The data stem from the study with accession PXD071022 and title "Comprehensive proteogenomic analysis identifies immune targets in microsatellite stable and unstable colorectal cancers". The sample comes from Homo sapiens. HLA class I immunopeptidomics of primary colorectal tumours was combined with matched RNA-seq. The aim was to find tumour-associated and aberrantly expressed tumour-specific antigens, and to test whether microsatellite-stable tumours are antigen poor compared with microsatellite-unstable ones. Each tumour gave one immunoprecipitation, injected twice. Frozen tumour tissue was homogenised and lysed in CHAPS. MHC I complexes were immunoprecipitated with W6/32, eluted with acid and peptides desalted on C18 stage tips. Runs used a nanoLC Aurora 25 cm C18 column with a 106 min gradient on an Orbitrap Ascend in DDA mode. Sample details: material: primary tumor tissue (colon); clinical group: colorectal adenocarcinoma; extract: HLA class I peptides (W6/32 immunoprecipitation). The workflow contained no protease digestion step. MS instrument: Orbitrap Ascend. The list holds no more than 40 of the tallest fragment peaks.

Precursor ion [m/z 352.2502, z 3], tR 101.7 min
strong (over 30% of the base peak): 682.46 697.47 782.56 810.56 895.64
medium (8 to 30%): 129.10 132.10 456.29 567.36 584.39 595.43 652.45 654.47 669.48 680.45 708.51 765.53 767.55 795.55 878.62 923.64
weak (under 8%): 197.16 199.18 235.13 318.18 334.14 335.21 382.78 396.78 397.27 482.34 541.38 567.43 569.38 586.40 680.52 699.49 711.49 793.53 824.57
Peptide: LVRSKLLLL
Confidence: moderate
Alternative assignments: KSLVRLLLL (very weak)
Different peptides fit this precursor.
Peak labels (first sequence):
132.10  y1
456.29  b4
584.39  b5
697.47  b6
810.56  b7
923.64  b8
824.57  y7-H2O
567.36  b5-NH3
680.45  b6-NH3
793.53  b7-NH3
396.78  b7-H2O²⁺
397.27  b7-NH3²⁺
669.48  a6
782.56  a7
895.64  a8